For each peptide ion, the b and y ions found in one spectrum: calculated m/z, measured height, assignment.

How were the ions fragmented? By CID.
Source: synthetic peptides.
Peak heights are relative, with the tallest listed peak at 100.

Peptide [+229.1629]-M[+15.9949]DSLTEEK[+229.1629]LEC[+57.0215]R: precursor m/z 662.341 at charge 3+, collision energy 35
{335.150, 64} [y(2)];
{377.206, 3} [b(1)];
{464.192, 4} [y(3)];
{467.771, 19} [y(5)^2+];
{492.233, 15} [b(2)];
{532.292, 23} [y(6)^2+];
{577.276, 4} [y(4)];
{579.265, 3} [b(3)];
{596.813, 6} [y(7)^2+];
{647.337, 53} [y(8)^2+];
{692.349, 3} [b(4)];
{703.879, 7} [y(9)^2+];
{704.873, 17} [b(8)^2+];
{747.395, 98} [y(10)^2+];
{761.415, 13} [b(9)^2+];
{804.909, 22} [y(11)^2+];
{825.937, 100} [b(10)^2+];
{905.952, 12} [b(11)^2+];
{922.439, 6} [b(6)];
{934.534, 1} [y(5)];
{1051.482, 5} [b(7)]

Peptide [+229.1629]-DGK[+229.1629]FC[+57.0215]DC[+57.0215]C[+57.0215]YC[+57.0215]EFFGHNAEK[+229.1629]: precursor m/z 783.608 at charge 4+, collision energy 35
{344.521, 2} [y(7)^3+];
{345.197, 20} [b(1)];
{345.703, 3} [y(4)^2+];
{376.276, 36} [y(1)];
{380.242, 5} [b(3)^2+];
{393.543, 1} [y(8)^3+];
{414.232, 14} [y(5)^2+];
{442.743, 7} [y(6)^2+];
{453.776, 10} [b(4)^2+];
{489.901, 2} [y(10)^3+];
{505.318, 37} [y(2)];
{516.277, 9} [y(7)^2+];
{533.791, 7} [b(5)^2+];
{544.256, 2} [y(11)^3+];
{576.355, 72} [y(3)];
{589.811, 18} [y(8)^2+];
{591.305, 100} [b(6)^2+];
{650.943, 2} [y(13)^3+];
{654.333, 5} [y(9)^2+];
{671.320, 7} [b(7)^2+];
{689.285, 8} [y(14)^3+];
{690.398, 99} [y(4)];
{734.348, 12} [y(10)^2+];
{742.629, 7} [y(15)^3+];
{751.336, 41} [b(8)^2+];
{759.477, 8} [b(3)];
{814.677, 36} [b(15)^3+];
{815.880, 15} [y(11)^2+];
{827.457, 13} [y(5)];
{832.867, 39} [b(9)^2+];
{852.692, 84} [b(16)^3+];
{876.371, 50} [b(17)^3+];
{884.479, 28} [y(6)];
{895.895, 5} [y(12)^2+];
{906.545, 7} [b(4)];
{910.737, 5} [y(17)^3+];
{912.883, 29} [b(10)^2+];
{919.385, 25} [b(18)^3+];
{929.744, 22} [y(18)^3+];
{975.910, 39} [y(13)^2+];
{977.404, 87} [b(11)^2+];
{1031.547, 13} [y(7)];
{1033.424, 6} [y(14)^2+];
{1050.938, 83} [b(12)^2+];
{1066.576, 3} [b(5)];
{1113.439, 2} [y(15)^2+];
{1124.472, 49} [b(13)^2+];
{1152.983, 98} [b(14)^2+];
{1178.616, 4} [y(8)];
{1181.603, 8} [b(6)];
{1186.973, 2} [y(16)^2+];
{1221.512, 3} [b(15)^2+];
{1278.534, 1} [b(16)^2+];
{1307.658, 2} [y(9)];
{1467.689, 1} [y(10)];
{1664.727, 1} [b(9)]

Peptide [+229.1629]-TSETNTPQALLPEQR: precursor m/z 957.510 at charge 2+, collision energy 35
{303.178, 20} [y(2)];
{331.218, 5} [b(1)];
{418.250, 6} [b(2)];
{432.220, 2} [y(3)];
{529.273, 72} [y(4)];
{547.292, 24} [b(3)];
{642.357, 29} [y(5)];
{648.340, 11} [b(4)];
{755.441, 15} [y(6)];
{762.383, 30} [b(5)];
{826.478, 10} [y(7)];
{863.431, 56} [b(6)];
{1051.589, 74} [y(9)];
{1088.542, 12} [b(8)];
{1152.637, 19} [y(10)];
{1159.579, 20} [b(9)];
{1266.680, 15} [y(11)];
{1272.663, 51} [b(10)];
{1367.728, 39} [y(12)];
{1385.747, 100} [b(11)];
{1496.770, 8} [y(13)];
{1583.802, 17} [y(14)];
{1611.843, 22} [b(13)];
{1739.901, 7} [b(14)]

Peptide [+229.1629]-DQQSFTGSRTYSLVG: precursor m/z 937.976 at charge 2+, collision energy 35
{288.192, 2} [y(3)];
{345.197, 21} [b(1)];
{473.256, 9} [b(2)];
{594.306, 2} [y(11)^2+];
{601.314, 13} [b(3)];
{618.812, 11} [b(9)^2+];
{639.335, 1} [y(6)];
{669.336, 5} [b(10)^2+];
{688.346, 11} [b(4)];
{750.868, 14} [b(11)^2+];
{765.881, 2} [y(14)^2+];
{794.384, 55} [b(12)^2+];
{795.436, 6} [y(7)];
{835.415, 28} [b(5)];
{850.926, 100} [b(13)^2+];
{882.468, 6} [y(8)];
{900.460, 64} [b(14)^2+];
{993.484, 6} [b(7)];
{1040.537, 12} [y(10)];
{1080.516, 5} [b(8)];
{1187.605, 10} [y(11)];
{1236.617, 1} [b(9)];
{1274.638, 16} [y(12)];
{1402.696, 7} [y(13)];
{1500.728, 2} [b(11)];
{1530.755, 22} [y(14)];
{1700.844, 3} [b(13)]

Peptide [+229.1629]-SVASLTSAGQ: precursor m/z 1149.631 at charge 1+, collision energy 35
{416.271, 22} [b(2)];
{463.215, 3} [y(5)];
{487.308, 38} [b(3)];
{574.340, 55} [b(4)];
{576.299, 2} [y(6)];
{663.331, 1} [y(7)];
{687.424, 68} [b(5)];
{734.368, 7} [y(8)];
{788.472, 72} [b(6)];
{833.436, 2} [y(9)];
{875.504, 62} [b(7)];
{946.541, 100} [b(8)];
{1003.562, 91} [b(9)]

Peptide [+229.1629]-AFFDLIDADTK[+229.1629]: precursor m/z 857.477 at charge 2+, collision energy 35
{301.207, 9} [b(1)];
{376.276, 8} [y(1)];
{448.276, 14} [b(2)];
{477.323, 93} [y(2)];
{592.350, 9} [y(3)];
{595.344, 12} [b(3)];
{663.387, 69} [y(4)];
{710.371, 100} [b(4)];
{778.414, 35} [y(5)];
{823.455, 28} [b(5)];
{891.498, 16} [y(6)];
{936.539, 28} [b(6)];
{1004.583, 66} [y(7)];
{1051.566, 80} [b(7)];
{1119.609, 17} [y(8)];
{1122.603, 9} [b(8)];
{1237.630, 87} [b(9)];
{1266.678, 17} [y(9)];
{1338.678, 4} [b(10)];
{1413.746, 15} [y(10)]

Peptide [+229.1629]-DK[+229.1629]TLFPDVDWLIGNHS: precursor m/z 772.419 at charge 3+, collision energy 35
{243.109, 2} [y(2)];
{345.197, 4} [b(1)];
{357.152, 1} [y(3)];
{402.255, 5} [b(3)^2+];
{414.173, 6} [y(4)];
{458.797, 19} [b(4)^2+];
{527.257, 6} [y(5)];
{532.331, 42} [b(5)^2+];
{580.858, 2} [b(6)^2+];
{626.801, 3} [y(11)^2+];
{638.371, 52} [b(7)^2+];
{640.341, 3} [y(6)];
{687.905, 9} [b(8)^2+];
{700.336, 2} [y(12)^2+];
{745.419, 100} [b(9)^2+];
{803.503, 1} [b(3)];
{807.402, 1} [y(14)^2+];
{826.421, 14} [y(7)];
{838.458, 46} [b(10)^2+];
{895.000, 63} [b(11)^2+];
{916.587, 5} [b(4)];
{941.448, 3} [y(8)];
{951.542, 30} [b(12)^2+];
{980.053, 7} [b(13)^2+];
{986.031, 4} [y(15)^2+];
{1037.075, 30} [b(14)^2+];
{1040.516, 8} [y(9)];
{1063.655, 11} [b(5)];
{1252.596, 10} [y(11)];
{1399.664, 3} [y(12)]

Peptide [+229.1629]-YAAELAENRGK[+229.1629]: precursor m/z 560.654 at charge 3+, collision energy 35
{295.203, 2} [y(3)^2+];
{352.224, 88} [y(4)^2+];
{376.276, 6} [y(1)];
{393.234, 11} [b(1)];
{416.746, 2} [y(5)^2+];
{433.297, 46} [y(2)];
{452.264, 6} [y(6)^2+];
{464.271, 10} [b(2)];
{508.806, 100} [y(7)^2+];
{535.308, 13} [b(3)];
{573.327, 5} [y(8)^2+];
{608.846, 13} [y(9)^2+];
{624.333, 17} [b(9)^2+];
{644.365, 44} [y(10)^2+];
{652.843, 2} [b(10)^2+];
{664.350, 57} [b(4)];
{703.441, 2} [y(4)];
{777.434, 24} [b(5)];
{832.484, 1} [y(5)];
{848.472, 17} [b(6)];
{903.521, 2} [y(6)];
{977.514, 35} [b(7)];
{1016.605, 1} [y(7)];
{1091.557, 1} [b(8)]

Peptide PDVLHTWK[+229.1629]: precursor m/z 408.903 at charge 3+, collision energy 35
{213.087, 21} [b(2)];
{281.653, 23} [b(5)^2+];
{312.155, 23} [b(3)];
{332.177, 78} [b(6)^2+];
{376.276, 56} [y(1)];
{400.734, 13} [y(4)^2+];
{425.239, 14} [b(4)];
{457.276, 10} [y(5)^2+];
{506.811, 64} [y(6)^2+];
{562.355, 63} [y(2)];
{564.324, 100} [y(7)^2+];
{663.403, 16} [y(3)]

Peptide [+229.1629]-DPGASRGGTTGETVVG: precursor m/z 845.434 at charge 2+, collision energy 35
{345.197, 64} [b(1)];
{499.271, 1} [b(3)];
{514.770, 1} [b(9)^2+];
{565.294, 1} [b(10)^2+];
{570.308, 3} [b(4)];
{593.804, 1} [b(11)^2+];
{657.341, 1} [b(5)];
{658.326, 24} [b(12)^2+];
{673.339, 2} [y(15)^2+];
{708.849, 32} [b(13)^2+];
{758.384, 81} [b(14)^2+];
{807.918, 75} [b(15)^2+];
{813.442, 6} [b(6)];
{927.485, 1} [b(8)];
{1028.532, 1} [b(9)];
{1033.527, 1} [y(11)];
{1120.559, 3} [y(12)];
{1248.618, 1} [y(14)];
{1315.644, 1} [b(12)];
{1345.671, 100} [y(15)];
{1416.692, 1} [b(13)];
{1515.760, 1} [b(14)]